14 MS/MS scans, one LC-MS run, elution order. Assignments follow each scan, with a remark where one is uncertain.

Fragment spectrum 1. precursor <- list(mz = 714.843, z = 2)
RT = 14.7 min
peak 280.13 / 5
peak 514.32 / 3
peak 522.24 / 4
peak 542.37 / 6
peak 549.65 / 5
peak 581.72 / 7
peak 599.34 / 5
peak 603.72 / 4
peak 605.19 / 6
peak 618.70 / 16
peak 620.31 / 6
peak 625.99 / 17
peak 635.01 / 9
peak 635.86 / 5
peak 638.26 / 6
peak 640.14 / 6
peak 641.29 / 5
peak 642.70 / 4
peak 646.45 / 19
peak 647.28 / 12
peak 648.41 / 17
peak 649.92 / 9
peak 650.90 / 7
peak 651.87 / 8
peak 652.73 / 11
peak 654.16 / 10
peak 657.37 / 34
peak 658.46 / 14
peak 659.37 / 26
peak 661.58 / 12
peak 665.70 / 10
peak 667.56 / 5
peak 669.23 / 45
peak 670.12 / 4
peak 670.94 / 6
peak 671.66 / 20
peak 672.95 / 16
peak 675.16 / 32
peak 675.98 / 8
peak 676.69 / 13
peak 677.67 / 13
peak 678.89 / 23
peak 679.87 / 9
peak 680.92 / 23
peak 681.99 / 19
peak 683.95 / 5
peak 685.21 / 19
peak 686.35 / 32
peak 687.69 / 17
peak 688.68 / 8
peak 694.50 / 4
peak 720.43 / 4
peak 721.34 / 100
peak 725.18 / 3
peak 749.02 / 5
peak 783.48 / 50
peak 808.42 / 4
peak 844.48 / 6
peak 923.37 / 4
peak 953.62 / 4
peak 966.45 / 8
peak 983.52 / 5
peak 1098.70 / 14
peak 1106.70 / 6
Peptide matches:
- DSKDSLHANTANR: 0.90
Assignments: 646.45: y6 or b6; 648.41: y12-H2O 2+; 657.37: y12 2+; 783.48: y7; 983.52: y9; 1098.70: y10

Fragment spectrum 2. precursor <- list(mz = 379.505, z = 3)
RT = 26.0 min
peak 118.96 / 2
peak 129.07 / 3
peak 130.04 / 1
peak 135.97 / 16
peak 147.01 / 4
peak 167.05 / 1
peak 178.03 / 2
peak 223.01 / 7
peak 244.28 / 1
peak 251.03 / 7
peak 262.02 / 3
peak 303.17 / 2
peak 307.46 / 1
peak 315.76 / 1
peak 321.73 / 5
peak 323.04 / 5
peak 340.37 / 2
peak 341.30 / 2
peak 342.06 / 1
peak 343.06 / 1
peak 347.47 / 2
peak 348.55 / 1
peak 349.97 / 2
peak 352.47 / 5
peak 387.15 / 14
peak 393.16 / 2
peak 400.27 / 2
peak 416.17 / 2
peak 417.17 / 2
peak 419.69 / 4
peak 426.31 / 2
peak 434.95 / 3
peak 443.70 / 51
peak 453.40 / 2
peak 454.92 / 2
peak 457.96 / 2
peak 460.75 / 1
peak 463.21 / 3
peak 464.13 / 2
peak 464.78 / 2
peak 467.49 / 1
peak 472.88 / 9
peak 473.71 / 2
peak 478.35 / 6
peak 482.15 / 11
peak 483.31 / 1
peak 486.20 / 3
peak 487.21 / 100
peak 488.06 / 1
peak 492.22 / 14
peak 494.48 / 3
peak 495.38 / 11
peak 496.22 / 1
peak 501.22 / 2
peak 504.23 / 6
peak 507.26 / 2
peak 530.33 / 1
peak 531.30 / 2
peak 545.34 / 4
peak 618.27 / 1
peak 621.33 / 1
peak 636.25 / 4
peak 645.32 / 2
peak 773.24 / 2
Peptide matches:
- YSLHENMDK: 0.99
Assignments: 129.07: y1-H2O; 135.97: immonium Y; 147.01: y1; 223.01: a2; 262.02: y2; 387.15: y6 2+; 393.16: y3; 443.70: y7 2+; 487.21: y8 2+; 495.38: b8 2+; 501.22: b4; 507.26: y4; 636.25: y5

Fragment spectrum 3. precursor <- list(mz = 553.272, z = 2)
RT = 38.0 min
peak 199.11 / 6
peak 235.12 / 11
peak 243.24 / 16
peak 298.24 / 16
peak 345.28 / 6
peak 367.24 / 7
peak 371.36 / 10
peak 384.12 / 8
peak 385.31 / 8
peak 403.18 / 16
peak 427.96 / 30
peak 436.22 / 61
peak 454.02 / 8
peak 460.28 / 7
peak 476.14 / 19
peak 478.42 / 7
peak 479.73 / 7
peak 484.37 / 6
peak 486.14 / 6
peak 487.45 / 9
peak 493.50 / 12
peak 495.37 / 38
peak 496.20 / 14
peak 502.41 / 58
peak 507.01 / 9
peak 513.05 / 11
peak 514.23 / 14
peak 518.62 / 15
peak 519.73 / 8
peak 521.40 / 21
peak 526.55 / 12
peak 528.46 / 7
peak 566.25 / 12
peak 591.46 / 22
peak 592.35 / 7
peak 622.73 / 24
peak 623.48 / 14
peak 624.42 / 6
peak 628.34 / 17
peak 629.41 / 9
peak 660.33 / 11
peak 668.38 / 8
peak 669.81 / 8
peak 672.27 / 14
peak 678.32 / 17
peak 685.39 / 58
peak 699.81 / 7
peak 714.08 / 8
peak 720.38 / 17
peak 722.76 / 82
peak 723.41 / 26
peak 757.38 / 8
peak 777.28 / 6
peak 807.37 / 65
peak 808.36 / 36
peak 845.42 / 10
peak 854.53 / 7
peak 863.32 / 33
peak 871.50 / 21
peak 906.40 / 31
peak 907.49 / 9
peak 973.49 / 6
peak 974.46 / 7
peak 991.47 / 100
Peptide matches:
- TPVSEDMLGR as its M+1 isotope: 0.90
- NAGGKVTMDGR: 0.05
More than one peptide fits the precursor and some of the fragments.
Assignments (best match): 199.11: b2; 298.24: b3; 345.28: y3; 367.24: b4-H2O; 454.02: y8 2+; 476.14: y4; 502.41: y9 2+; 514.23: b5; 720.38: y6; 807.37: y7; 808.36: y7 M+1; 845.42: a8; 906.40: y8; 907.49: y8 M+1

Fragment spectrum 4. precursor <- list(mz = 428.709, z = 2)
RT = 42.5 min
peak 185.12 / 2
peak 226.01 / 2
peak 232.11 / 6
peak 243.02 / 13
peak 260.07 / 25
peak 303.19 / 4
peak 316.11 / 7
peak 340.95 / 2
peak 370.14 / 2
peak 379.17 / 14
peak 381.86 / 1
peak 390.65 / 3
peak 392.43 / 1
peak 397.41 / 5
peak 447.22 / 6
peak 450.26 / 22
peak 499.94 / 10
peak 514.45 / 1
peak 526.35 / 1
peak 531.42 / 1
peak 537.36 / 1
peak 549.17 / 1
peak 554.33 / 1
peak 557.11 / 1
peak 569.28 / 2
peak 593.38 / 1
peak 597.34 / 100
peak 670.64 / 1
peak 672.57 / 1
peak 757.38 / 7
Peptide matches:
- VC[Carbamidomethyl]FFAGR: 0.99
Assignments: 243.02: b2-NH3; 260.07: b2; 303.19: y3; 379.17: a3; 450.26: y4; 597.34: y5; 757.38: y6

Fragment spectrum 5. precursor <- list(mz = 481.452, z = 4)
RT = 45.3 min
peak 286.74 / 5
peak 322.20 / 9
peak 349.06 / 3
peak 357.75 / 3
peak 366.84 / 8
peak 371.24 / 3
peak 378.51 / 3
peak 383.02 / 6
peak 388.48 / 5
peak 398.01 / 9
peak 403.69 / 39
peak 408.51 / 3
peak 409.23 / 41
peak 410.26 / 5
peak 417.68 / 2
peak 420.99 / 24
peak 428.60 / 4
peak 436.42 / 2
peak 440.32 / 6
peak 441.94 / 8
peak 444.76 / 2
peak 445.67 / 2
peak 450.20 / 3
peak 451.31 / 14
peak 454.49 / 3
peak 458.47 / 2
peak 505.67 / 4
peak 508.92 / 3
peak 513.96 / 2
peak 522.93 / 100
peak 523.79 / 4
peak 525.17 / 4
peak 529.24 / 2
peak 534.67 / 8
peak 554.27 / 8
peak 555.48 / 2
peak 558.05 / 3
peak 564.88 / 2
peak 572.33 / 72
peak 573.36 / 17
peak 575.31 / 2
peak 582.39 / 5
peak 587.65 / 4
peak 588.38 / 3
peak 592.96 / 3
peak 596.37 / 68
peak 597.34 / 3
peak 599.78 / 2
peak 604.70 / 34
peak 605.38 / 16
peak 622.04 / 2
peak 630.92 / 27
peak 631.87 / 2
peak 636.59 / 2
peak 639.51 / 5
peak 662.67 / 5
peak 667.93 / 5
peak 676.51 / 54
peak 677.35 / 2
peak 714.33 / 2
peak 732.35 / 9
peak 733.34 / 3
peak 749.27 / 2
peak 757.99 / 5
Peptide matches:
- YAHHEDYQFC[Carbamidomethyl]YSFR: 0.99
Assignments: 322.20: y2; 366.84: y5 2+; 398.01: b9 3+; 409.23: y3; 410.26: y3 M+1; 451.31: b10 3+; 522.93: b8 2+; 572.33: y4; 573.36: y4 M+1; 596.37: b9 2+; 676.51: b10 2+; 732.35: y5; 733.34: y5 M+1

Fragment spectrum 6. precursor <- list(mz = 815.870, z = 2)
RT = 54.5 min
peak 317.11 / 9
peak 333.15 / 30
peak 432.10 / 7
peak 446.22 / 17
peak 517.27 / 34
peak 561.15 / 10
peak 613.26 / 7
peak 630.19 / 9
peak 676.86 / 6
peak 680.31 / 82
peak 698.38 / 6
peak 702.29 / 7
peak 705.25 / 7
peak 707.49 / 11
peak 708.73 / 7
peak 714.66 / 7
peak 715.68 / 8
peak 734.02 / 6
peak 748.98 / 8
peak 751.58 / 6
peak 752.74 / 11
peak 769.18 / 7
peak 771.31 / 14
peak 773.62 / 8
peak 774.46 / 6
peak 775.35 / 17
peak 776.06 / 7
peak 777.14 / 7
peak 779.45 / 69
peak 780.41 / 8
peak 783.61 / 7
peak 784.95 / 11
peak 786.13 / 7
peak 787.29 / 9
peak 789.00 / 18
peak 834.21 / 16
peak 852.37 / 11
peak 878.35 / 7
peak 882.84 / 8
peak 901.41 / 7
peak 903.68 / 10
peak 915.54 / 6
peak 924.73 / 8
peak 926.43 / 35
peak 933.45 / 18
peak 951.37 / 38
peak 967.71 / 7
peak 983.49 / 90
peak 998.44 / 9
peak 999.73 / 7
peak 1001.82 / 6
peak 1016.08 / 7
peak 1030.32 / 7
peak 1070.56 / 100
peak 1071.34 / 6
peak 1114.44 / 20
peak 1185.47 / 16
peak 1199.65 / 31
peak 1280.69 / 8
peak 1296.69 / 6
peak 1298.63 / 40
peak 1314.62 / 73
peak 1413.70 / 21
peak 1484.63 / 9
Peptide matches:
- GC[Carbamidomethyl]VDESGFVYAIGEK: 0.99
Assignments: 317.11: b3; 333.15: y3; 432.10: b4; 446.22: y4; 517.27: y5; 561.15: b5; 630.19: b6-H2O; 680.31: y6; 698.38: y13-H2O 2+; 705.25: b7; 707.49: y13 2+; 779.45: y7; 780.41: y7 M+1; 787.29: y14 2+; 834.21: b8-H2O; 852.37: b8; 926.43: y8; 933.45: b9-H2O; 951.37: b9; 983.49: y9; 1070.56: y10; 1114.44: b10; 1185.47: b11; 1199.65: y11; 1280.69: b12-H2O; 1296.69: y12-H2O; 1298.63: b12; 1314.62: y12; 1413.70: y13; 1484.63: b14

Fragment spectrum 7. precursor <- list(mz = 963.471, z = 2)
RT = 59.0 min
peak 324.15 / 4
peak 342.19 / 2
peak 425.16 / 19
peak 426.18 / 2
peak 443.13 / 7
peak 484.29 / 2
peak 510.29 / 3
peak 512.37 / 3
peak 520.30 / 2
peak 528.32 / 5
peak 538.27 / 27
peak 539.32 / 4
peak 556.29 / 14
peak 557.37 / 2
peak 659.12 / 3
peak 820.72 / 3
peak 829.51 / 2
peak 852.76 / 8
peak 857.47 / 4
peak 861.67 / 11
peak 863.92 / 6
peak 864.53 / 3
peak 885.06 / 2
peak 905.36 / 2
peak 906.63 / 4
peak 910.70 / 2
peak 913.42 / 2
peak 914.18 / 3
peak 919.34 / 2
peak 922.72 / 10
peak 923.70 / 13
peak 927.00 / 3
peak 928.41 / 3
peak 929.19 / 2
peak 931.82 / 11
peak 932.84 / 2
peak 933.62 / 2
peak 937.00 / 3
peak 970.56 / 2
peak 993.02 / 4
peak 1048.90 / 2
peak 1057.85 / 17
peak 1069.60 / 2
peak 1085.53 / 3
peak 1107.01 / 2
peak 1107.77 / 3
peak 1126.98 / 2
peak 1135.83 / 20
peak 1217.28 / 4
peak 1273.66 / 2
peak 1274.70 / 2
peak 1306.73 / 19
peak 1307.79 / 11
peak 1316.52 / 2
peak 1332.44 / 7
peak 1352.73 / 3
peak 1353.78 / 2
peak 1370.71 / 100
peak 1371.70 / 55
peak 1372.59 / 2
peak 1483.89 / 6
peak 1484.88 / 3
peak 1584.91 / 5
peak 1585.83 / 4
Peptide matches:
- GFHTIPSTDISM[Oxidation]FTLSR: 0.99
Assignments: 324.15: b3-H2O; 342.19: b3; 425.16: b4-H2O; 426.18: b4-H2O M+1; 443.13: b4; 528.32: a5; 538.27: b5-H2O; 539.32: b5-H2O M+1; 556.29: b5; 557.37: b5 M+1; 852.76: y15-H2O 2+; 857.47: y7; 861.67: y15 2+; 928.41: a9; 1069.60: b10; 1085.53: y9; 1352.73: y12-H2O; 1370.71: y12; 1371.70: y12 M+1; 1483.89: y13; 1484.88: y13 M+1; 1584.91: y14; 1585.83: y14 M+1

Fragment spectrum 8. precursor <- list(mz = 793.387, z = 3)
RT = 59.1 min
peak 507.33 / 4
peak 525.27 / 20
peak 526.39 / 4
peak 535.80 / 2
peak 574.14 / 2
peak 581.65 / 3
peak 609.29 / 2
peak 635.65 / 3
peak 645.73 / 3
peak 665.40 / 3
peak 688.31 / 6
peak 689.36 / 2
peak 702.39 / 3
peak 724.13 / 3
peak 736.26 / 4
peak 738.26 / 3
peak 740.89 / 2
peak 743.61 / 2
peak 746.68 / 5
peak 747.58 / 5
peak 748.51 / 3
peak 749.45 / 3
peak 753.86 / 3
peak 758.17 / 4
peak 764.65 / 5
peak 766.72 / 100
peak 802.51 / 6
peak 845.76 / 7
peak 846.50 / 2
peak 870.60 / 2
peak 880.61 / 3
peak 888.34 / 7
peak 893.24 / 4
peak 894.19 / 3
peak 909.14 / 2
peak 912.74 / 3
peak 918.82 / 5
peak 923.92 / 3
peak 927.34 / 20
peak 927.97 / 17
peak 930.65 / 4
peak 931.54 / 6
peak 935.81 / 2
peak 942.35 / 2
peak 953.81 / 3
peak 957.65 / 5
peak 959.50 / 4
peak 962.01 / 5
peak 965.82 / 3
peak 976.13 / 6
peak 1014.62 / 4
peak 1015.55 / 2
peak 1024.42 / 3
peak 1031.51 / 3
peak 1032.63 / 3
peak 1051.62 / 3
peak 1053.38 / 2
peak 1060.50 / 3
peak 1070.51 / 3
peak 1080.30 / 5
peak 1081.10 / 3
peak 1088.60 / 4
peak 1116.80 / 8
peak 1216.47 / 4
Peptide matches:
- SPSDISSDVSIQMTQNYPPAIK: 0.90
Assignments: 525.27: y5; 526.39: y5 M+1; 645.73: y11 2+; 688.31: y6; 689.36: y6 M+1; 888.34: b9; 927.34: b17 2+; 1031.51: y9; 1216.47: b12

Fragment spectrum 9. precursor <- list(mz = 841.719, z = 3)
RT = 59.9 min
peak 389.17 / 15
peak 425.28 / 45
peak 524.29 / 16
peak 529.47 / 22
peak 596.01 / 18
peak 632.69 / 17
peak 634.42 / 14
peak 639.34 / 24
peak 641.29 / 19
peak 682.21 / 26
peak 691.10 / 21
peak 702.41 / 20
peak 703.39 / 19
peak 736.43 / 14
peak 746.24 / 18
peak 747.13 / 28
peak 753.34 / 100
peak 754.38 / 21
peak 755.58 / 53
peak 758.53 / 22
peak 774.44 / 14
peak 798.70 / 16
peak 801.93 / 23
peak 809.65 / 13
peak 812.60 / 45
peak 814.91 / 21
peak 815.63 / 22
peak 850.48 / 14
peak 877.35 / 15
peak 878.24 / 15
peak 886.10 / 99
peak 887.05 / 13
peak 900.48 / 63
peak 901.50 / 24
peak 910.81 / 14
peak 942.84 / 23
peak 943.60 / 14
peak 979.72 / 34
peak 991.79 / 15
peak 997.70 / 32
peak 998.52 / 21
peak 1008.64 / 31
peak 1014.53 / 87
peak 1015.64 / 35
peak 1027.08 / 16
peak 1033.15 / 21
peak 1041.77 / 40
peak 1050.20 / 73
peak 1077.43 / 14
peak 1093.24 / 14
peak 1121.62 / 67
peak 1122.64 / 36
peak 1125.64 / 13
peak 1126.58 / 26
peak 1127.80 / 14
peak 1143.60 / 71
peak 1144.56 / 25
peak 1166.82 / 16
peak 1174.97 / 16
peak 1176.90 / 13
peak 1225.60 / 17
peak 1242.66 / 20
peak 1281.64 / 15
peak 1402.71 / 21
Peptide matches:
- AGQNGWHVSAIC[Carbamidomethyl]VENFNDVSYR: 0.99
Assignments: 425.28: y3; 524.29: y4; 639.34: y5; 641.29: b12 2+; 691.10: b13 2+; 736.43: y6-NH3; 753.34: y6; 754.38: y6 M+1; 755.58: b14 2+; 758.53: y12 2+; 812.60: b15 2+; 850.48: b8; 886.10: b16 2+; 900.48: y7; 901.50: y7 M+1; 942.84: b17 2+; 1008.64: b10; 1014.53: y8; 1015.64: y8 M+1; 1050.20: b19 2+; 1121.62: b11; 1122.64: b11 M+1; 1126.58: y9-NH3; 1143.60: y9; 1144.56: y9 M+1; 1174.97: b21 2+; 1225.60: y10-NH3; 1242.66: y10; 1281.64: b12; 1402.71: y11

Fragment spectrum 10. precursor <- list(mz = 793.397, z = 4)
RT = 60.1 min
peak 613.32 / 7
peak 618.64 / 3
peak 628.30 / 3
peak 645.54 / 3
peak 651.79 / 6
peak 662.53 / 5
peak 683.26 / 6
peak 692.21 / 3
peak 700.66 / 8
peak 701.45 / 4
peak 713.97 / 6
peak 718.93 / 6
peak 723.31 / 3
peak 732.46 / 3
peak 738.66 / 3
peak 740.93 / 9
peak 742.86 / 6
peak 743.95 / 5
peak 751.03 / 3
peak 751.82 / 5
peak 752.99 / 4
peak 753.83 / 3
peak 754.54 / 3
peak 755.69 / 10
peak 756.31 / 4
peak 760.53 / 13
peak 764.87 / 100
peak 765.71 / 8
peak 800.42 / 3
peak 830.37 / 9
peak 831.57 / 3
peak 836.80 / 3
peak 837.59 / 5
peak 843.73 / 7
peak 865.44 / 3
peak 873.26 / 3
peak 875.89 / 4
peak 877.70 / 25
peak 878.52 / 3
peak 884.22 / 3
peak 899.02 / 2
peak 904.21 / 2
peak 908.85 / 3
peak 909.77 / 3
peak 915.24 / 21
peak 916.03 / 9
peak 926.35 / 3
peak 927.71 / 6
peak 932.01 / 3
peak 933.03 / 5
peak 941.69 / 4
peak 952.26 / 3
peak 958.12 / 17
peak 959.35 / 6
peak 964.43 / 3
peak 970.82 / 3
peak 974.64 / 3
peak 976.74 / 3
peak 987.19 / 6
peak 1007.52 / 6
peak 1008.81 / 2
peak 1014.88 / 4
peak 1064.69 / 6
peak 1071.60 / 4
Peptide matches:
- DPSKLTMGTLLNSDRDHAFLQFHNSTPK: 0.99
Assignments: 683.26: y6; 700.66: b19 3+; 830.37: y7 or b8; 877.70: y23 3+; 915.24: y24 3+; 1071.60: y9

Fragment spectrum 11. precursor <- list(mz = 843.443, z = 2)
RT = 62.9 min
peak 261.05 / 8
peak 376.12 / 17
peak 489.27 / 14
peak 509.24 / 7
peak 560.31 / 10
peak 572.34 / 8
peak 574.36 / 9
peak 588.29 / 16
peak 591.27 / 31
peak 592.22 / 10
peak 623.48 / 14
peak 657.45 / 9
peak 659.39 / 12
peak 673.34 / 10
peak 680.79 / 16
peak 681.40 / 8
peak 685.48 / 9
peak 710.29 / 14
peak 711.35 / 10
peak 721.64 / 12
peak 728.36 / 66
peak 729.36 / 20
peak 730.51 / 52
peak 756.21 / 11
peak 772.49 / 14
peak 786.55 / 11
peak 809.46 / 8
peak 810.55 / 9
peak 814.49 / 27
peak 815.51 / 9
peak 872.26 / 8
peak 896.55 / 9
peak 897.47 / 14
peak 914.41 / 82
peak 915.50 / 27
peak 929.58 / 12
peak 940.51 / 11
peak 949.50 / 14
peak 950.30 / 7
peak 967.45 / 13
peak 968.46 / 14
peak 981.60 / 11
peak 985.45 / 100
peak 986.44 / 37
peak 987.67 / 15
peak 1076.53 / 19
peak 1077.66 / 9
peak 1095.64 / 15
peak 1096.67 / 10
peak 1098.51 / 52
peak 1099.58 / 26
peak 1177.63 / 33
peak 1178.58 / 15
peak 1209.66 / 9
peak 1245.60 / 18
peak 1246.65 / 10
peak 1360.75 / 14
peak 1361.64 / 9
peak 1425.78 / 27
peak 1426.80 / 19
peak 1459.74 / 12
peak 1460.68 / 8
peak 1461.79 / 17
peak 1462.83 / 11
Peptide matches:
- LIVDFLASVHNTDNK: 0.99
Assignments: 261.05: y2; 376.12: y3; 560.31: a5; 588.29: b5; 591.27: y5; 592.22: y5 M+1; 623.48: y11 2+; 673.34: a6; 680.79: y12 2+; 710.29: y6-H2O; 728.36: y6; 729.36: y6 M+1; 730.51: y13 2+; 772.49: b7; 809.46: y7-H2O; 914.41: y8; 915.50: y8 M+1; 940.51: b9-H2O; 967.45: y9-H2O; 968.46: y9-NH3; 985.45: y9; 986.44: y9 M+1; 1095.64: b10; 1096.67: b10 M+1; 1098.51: y10; 1099.58: y10 M+1; 1209.66: b11; 1245.60: y11; 1246.65: y11 M+1; 1360.75: y12; 1361.64: y12 M+1; 1425.78: b13; 1426.80: b13 M+1; 1459.74: y13; 1460.68: y13 M+1

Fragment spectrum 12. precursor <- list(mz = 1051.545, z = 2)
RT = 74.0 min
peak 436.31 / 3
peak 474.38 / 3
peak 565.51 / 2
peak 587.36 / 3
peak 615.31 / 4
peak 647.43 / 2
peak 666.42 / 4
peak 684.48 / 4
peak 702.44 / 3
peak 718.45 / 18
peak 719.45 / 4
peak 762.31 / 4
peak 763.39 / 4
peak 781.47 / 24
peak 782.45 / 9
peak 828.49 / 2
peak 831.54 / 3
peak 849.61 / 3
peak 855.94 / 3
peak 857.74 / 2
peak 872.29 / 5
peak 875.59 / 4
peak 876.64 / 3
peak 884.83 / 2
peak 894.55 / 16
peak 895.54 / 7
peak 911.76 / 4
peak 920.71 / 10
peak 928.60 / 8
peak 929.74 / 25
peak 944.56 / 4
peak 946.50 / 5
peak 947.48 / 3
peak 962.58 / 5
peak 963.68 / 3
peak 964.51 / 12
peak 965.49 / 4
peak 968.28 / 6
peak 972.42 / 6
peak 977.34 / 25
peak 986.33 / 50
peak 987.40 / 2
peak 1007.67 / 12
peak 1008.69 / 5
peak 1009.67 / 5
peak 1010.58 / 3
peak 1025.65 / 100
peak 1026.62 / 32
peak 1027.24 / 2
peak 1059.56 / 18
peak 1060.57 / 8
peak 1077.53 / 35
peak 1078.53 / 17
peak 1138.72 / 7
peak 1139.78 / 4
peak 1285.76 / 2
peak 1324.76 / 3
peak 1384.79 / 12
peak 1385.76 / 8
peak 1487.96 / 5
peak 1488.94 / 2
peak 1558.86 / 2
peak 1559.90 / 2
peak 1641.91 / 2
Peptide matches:
- DSLDLASDFLPPIKETDLL: 0.99
Assignments: 587.36: a6; 615.31: b6; 684.48: b7-H2O; 702.44: b7; 718.45: y6; 719.45: y6 M+1; 831.54: y7; 920.71: b17-H2O 2+; 928.60: y8; 929.74: b17 2+; 946.50: b9-H2O; 947.48: b9-H2O M+1; 964.51: b9; 965.49: b9 M+1; 986.33: b18 2+; 1007.67: y9-H2O; 1025.65: y9; 1026.62: y9 M+1; 1059.56: b10-H2O; 1060.57: b10-H2O M+1; 1077.53: b10; 1078.53: b10 M+1; 1138.72: y10; 1139.78: y10 M+1; 1285.76: y11; 1384.79: b13; 1385.76: b13 M+1; 1487.96: y13; 1488.94: y13 M+1; 1558.86: y14; 1559.90: y14 M+1; 1641.91: b15

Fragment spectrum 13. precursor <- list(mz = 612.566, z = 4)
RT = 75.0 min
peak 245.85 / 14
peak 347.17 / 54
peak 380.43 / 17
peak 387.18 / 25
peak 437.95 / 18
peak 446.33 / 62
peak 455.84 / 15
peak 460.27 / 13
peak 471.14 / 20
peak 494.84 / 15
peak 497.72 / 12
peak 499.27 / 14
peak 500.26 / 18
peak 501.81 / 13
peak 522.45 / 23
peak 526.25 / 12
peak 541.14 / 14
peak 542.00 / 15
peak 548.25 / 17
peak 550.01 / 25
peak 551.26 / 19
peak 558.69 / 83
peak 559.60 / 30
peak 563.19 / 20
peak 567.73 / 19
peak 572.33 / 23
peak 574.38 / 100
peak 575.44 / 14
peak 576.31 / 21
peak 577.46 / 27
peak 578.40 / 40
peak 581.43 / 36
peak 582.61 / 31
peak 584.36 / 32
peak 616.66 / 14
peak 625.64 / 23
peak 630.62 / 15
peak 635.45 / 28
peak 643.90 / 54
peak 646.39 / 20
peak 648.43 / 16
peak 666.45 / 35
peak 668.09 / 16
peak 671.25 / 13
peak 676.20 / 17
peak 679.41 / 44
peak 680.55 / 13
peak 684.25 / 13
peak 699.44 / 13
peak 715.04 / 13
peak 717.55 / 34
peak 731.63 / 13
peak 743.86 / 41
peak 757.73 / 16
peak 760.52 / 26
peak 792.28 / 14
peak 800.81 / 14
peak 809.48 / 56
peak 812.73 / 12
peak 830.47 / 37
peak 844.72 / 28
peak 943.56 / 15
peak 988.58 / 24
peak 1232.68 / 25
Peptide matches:
- GFSILQAIMEAAVQNNWQVTAR: 0.99
Assignments: 347.17: y3; 437.95: y7 2+; 446.33: y4; 494.84: y8 2+; 500.26: b5-H2O; 572.33: b11-H2O 2+; 574.38: y5; 575.44: y5 M+1; 581.43: b11 2+; 643.90: y11 2+; 646.39: b6; 666.45: b13 2+; 679.41: y12 2+; 699.44: b7-H2O; 717.55: b7; 743.86: y13 2+; 760.52: y6; 809.48: y14 2+; 830.47: b8; 844.72: b16 2+; 943.56: b9-H2O; 988.58: y8; 1232.68: b12

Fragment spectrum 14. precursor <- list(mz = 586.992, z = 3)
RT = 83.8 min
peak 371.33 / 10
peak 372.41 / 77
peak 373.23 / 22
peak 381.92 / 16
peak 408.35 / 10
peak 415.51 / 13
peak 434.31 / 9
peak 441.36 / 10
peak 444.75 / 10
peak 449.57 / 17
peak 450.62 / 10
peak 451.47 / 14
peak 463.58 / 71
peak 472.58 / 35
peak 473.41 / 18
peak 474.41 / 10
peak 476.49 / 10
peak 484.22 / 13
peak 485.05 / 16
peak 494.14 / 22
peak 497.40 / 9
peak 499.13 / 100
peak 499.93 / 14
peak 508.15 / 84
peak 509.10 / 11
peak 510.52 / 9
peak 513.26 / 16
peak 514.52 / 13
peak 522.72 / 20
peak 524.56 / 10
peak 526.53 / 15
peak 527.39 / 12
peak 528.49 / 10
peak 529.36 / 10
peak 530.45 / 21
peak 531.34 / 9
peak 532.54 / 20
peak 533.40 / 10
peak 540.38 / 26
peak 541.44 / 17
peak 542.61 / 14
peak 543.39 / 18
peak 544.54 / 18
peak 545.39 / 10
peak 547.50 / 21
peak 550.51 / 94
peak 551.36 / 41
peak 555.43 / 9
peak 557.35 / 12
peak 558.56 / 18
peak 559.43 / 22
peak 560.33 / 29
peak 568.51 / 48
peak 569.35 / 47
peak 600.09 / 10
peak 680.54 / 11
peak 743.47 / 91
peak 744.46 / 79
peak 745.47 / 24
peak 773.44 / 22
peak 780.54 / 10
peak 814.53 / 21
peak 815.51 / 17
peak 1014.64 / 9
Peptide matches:
- FADAIILAQAGDAELLK: 0.40
- none of these: 0.60
Assignments: 408.35: b8 2+; 463.58: b9-H2O 2+; 472.58: b9 2+ or y9 2+; 508.15: b10 2+ or y10 2+; 1014.64: b10

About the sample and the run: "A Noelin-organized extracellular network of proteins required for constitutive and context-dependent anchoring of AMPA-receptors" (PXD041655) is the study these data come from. Species in the dataset: Mus musculus and Rattus norvegicus. Experimental condition: method: Orbitrap Elite, nanoLC-MS/MS, CID top-10, positive; genotype: wild type; treatment: affinity purification with anti-GluA1-4 antibody mix. Proteins were subjected to digestion with trypsin. Fragmentation technique: CID. Expect fragment mass errors of up to 0.5 m/z.